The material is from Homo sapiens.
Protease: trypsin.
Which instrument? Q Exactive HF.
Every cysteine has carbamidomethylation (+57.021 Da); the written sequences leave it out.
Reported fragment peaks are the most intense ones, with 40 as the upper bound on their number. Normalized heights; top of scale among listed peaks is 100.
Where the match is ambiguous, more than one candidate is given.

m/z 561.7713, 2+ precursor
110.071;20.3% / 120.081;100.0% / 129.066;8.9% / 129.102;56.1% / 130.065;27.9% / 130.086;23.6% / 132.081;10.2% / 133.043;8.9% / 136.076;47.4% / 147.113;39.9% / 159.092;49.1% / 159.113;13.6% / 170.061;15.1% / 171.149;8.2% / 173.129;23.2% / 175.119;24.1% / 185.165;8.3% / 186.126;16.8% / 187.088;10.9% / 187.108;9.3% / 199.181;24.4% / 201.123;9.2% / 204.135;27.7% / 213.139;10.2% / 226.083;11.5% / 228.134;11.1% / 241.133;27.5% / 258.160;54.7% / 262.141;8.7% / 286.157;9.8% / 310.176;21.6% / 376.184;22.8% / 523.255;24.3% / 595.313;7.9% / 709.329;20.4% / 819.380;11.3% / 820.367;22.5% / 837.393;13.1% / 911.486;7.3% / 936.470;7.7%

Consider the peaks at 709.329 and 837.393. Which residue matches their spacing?
The interval measures 128.064 and matches glutamine (Q), residue mass 128.059.

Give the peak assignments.
mz,ion
147.113,y1
204.135,y2
376.184,y4
523.255,y5
709.329,y6
837.393,y7
936.470,y8
286.157,b2
129.102,y1-H2O
130.086,y1-NH3
186.126,y2-H2O
187.108,y2-NH3
819.380,y7-H2O
820.367,y7-NH3
258.160,a2
228.134,VQ internal
120.081,immonium F
159.092,immonium W

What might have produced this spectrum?
WVQWFGDGK
ID confidence: near certain, 99%
Runners-up: n/a

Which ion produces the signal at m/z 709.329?
What appears at m/z 709.329 is y6, namely the last 6 residues (WFGDGK), charge 1+.